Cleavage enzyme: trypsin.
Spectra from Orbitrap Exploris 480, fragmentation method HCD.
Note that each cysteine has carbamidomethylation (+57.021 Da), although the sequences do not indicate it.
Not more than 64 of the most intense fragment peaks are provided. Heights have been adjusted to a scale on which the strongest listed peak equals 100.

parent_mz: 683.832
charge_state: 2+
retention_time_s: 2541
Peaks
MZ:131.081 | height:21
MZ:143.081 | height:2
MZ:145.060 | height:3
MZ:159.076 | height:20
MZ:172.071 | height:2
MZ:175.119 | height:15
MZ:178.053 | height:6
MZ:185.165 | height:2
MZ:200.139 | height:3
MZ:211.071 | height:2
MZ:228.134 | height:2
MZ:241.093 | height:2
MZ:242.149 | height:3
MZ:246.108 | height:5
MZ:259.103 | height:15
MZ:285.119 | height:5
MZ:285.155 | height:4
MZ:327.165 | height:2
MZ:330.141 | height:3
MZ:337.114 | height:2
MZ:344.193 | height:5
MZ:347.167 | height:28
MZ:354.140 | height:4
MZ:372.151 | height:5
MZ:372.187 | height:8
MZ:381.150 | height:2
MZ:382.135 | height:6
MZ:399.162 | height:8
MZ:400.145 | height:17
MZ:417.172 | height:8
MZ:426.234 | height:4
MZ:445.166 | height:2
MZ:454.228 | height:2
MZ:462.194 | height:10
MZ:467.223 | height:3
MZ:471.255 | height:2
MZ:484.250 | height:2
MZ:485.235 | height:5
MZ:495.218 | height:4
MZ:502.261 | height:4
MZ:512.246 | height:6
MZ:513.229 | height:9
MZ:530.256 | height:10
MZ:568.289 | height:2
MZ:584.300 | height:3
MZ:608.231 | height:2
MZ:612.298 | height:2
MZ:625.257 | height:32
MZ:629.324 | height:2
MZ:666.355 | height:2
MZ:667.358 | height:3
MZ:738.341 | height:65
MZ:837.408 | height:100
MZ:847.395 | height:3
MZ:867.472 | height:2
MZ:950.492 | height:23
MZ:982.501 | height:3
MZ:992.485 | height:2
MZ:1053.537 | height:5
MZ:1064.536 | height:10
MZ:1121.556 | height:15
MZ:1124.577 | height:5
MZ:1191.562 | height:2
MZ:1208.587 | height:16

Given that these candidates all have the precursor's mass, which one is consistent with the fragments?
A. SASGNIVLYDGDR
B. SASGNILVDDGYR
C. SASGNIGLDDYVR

(A)

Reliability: almost certain
Peak assignments: 837.408 is y7, 738.341 is y6, 625.257 is y5, 347.167 is y3, 950.492 is y8, 131.081 is a2, 159.076 is b2, 400.145 is b5-NH3, 1208.587 is y11, 259.103 is int. SGN, 175.119 is y1, 1121.556 is y10, 1064.536 is y9, 530.256 is b6, 462.194 is y4, 513.229 is b6-NH3, 417.172 is b5, 372.187 is int. SGNI, 399.162 is b5-H2O, 512.246 is b6-H2O, 246.108 is b3, 285.119 is b4-H2O, 502.261 is a6, 285.155 is int. GNI, 200.139 is int. NI-CO, 330.141 is y3-NH3, 145.060 is int. SG, 608.231 is y5-NH3, 612.298 is b7-NH3, 1191.562 is y11-NH3, 629.324 is b7, 445.166 is y4-NH3, 241.093 is int. SGN-H2O, 172.071 is int. GN, 228.134 is int. NI